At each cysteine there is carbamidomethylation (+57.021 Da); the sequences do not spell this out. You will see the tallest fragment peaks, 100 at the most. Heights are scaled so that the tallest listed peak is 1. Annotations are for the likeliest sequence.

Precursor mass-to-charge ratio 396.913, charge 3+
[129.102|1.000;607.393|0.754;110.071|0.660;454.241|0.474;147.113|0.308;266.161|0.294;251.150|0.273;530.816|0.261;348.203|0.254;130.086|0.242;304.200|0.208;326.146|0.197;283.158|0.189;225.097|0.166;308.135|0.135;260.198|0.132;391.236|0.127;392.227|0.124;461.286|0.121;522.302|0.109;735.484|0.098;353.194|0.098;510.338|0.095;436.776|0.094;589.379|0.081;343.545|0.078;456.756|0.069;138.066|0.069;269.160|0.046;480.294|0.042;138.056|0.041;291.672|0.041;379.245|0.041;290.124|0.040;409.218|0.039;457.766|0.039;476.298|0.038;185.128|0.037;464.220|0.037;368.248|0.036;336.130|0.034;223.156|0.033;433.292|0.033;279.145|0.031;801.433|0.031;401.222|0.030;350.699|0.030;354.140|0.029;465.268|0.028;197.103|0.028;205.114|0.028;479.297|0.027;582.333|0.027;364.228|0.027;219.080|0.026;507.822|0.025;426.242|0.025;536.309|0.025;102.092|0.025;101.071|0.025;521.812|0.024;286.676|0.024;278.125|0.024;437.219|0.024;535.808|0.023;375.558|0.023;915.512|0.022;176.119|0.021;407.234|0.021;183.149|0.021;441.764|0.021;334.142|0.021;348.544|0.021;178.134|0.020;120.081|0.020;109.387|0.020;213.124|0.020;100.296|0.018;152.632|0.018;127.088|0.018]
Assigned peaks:
m/z 147.11: y1 +K
m/z 260.20: y2 +L
m/z 510.34: y4 +LH
m/z 607.39: y5 +P
m/z 304.20: y5^2+
m/z 735.48: y6 +K
m/z 368.25: y6^2+
m/z 436.78: y7^2+ +H
m/z 480.29: y8^2+ +S
m/z 530.82: y9^2+ +T
m/z 454.24: b4
m/z 582.33: b5 +K
m/z 291.67: b5^2+
m/z 465.27: b8^2+ +PLH
m/z 521.81: b9^2+ +L
m/z 129.10: y1-18
m/z 130.09: y1-17
m/z 379.25: y3-18
m/z 522.30: y9-17^2+
m/z 213.12: b2-17
m/z 283.16: b5-17^2+
m/z 456.76: b8-17^2+
m/z 426.24: a4
m/z 391.24: p-17^3+
m/z 197.10: int. SH-28
m/z 223.16: int. LH-28
m/z 225.10: int. SH
m/z 251.15: int. LH
m/z 266.16: int. HK
m/z 308.14: int. TSH-18
m/z 326.15: int. TSH
m/z 348.20: int. PLH
m/z 353.19: int. SHK
m/z 461.29: int. PLHL
m/z 476.30: int. HKPL
m/z 110.07: immonium H
Proposed peptide: KTSHKPLHLK [99%]
PTMs: none
Monoisotopic mass: 1187.7139 Da
Cleavages seen: 8 of 9
Protein match: Zinc finger MIZ domain-containing protein 1 (ZMIZ1, Q9ULJ6)
Residues: 645-654
Protein's organism: Homo sapiens
Observed mass: 1187.717 Da
Order not fixed by the main ion series: L7-H8

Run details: The sample originates from Homo sapiens. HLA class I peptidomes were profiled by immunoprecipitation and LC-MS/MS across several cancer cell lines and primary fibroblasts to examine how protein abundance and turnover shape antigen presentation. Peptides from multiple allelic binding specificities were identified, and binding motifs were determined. Sample conditions: strain: SUP-B15; material: cells; extract: HLA class I bound peptides (immunoprecipitation); method: Q Exactive. Peptides were fragmented with HCD.